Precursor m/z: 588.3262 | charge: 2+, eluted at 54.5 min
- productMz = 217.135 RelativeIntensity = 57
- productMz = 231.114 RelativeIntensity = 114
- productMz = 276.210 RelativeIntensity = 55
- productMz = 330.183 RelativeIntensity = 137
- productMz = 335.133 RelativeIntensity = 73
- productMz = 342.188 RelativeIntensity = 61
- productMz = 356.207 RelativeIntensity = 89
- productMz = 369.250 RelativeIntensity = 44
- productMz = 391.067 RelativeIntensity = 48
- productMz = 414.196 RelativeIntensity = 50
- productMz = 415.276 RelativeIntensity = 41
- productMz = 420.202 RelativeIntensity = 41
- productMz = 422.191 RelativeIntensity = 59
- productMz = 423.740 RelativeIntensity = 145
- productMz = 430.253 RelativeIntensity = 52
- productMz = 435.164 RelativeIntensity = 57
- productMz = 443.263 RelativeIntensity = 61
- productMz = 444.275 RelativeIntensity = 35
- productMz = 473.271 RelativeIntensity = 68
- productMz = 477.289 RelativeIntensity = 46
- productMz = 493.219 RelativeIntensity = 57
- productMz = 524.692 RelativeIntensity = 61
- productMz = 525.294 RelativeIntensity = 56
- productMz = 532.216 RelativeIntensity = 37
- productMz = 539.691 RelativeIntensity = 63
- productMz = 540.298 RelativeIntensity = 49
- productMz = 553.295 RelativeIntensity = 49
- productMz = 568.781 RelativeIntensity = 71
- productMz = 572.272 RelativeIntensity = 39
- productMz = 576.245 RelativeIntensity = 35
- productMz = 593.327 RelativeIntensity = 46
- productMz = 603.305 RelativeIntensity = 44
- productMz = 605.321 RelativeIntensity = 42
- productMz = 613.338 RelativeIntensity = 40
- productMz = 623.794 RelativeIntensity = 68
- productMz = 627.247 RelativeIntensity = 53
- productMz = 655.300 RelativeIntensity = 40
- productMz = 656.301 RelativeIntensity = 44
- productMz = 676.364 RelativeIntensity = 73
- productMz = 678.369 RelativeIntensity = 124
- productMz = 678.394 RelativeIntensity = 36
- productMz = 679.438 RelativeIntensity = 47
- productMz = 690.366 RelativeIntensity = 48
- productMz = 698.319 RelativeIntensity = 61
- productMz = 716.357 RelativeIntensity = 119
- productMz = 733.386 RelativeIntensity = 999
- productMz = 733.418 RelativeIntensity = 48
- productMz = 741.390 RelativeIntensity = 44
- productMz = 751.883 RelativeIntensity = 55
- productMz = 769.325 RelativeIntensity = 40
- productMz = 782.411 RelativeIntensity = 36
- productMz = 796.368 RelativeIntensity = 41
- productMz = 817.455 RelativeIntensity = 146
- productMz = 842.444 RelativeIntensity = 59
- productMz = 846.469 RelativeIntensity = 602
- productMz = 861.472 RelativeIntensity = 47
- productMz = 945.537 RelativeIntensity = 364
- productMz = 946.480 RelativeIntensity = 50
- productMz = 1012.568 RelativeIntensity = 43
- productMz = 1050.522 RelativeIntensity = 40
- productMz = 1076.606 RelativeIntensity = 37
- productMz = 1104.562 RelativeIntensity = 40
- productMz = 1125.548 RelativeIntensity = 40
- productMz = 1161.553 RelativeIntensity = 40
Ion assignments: 605.321 y5; 676.364 y6 +A; 733.386 y7 +G; 846.469 y8 +I; 423.740 y8^2; 945.537 y9 +V; 473.271 y9^2; 231.114 b2 +VM; 330.183 b3 +V; 443.263 b4 +I; 716.357 y7-NH3; 415.276 a4
Peptide matches:
  VMVIGAETLSR (0.99)
Mass error: -0.1 ppm | Matched intensity: 50% | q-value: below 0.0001 | Stretches of unproven order: V1-M2, E7-R11

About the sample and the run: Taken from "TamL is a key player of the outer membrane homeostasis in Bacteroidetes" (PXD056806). Species of origin: Flavobacterium johnsoniae. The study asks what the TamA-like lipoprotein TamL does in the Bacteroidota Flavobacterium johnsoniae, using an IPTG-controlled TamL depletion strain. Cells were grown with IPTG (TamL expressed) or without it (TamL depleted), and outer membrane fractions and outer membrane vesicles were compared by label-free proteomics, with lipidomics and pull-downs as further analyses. The proteins were cleaved with trypsin. Measured on timsTOF Pro.